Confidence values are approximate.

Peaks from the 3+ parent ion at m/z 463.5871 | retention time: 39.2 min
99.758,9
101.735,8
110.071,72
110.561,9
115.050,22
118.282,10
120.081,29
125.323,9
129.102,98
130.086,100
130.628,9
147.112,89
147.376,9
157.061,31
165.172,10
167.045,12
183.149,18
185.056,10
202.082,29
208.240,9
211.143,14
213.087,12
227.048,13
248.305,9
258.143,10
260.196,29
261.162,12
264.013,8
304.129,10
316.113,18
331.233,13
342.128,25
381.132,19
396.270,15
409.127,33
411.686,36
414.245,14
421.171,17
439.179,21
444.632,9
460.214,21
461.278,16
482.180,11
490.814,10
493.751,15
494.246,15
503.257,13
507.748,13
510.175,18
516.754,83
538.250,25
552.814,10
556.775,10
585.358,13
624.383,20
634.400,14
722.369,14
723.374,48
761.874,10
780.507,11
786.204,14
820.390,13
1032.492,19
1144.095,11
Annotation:
m/z 110.071: immonium H
m/z 129.102: y1-18
m/z 130.086: y1-17
m/z 147.112: y1
m/z 183.149: int(PL-28)
m/z 211.143: int(PL)
m/z 258.143: int(TVG)
m/z 260.196: y2
m/z 381.132: a3
m/z 409.127: b3
m/z 411.686: b7(2+)
m/z 414.245: int(TVGR)
m/z 460.214: b8(2+)
m/z 482.180: a4
m/z 490.814: y9(2+)
m/z 507.748: b9-18(2+)
m/z 510.175: b4
m/z 516.754: b9(2+)
m/z 780.507: y7
m/z 1032.492: b9
Best candidate: C[Carbamidomethyl]Q[Ammonia-loss]HTVGRPLPLK, 75%

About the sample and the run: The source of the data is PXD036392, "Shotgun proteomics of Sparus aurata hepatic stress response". Species sampled: Sparus aurata. Protein cleavage by trypsin. Instrument used: Q Exactive.